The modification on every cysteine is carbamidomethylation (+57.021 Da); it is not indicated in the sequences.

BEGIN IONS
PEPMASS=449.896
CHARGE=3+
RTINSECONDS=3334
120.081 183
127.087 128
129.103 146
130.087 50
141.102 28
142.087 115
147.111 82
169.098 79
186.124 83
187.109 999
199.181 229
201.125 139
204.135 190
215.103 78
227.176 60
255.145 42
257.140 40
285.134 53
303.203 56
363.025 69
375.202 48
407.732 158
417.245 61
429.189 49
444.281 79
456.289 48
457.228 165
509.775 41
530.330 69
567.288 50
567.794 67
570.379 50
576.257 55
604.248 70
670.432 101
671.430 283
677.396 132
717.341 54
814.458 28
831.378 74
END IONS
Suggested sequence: DVDGFHFINVGK (firm, 99%)
PTMs: none
Molecular formula: C62H90N16O18
Species: Brucella abortus
Ions assigned: a2 = 187.109; y2 = 204.135; imm. F = 120.081; y7 2+ = 407.732; y1-H2O = 129.103; y6 = 677.396; y2-H2O = 186.124; y1 = 147.111; b2 = 215.103; y5 = 530.330; y10 2+ isotope = 567.794; y4 = 417.245; y3 = 303.203; int FH = 285.134; y10 2+ = 567.288; y1-NH3 = 130.087; int FIN = 375.202; y9 2+ = 509.775; int FH-CO = 257.140; y7 = 814.458

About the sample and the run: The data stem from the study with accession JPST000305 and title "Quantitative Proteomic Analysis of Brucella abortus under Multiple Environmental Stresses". The sample was taken from Brucella abortus. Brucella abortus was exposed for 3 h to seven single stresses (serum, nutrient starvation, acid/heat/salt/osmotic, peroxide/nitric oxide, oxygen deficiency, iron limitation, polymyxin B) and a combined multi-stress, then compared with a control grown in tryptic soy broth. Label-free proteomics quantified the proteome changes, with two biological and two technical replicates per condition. Sample conditions: strain: 104-M; material: cells. The protease used was trypsin. Acquisition was done on Q Exactive.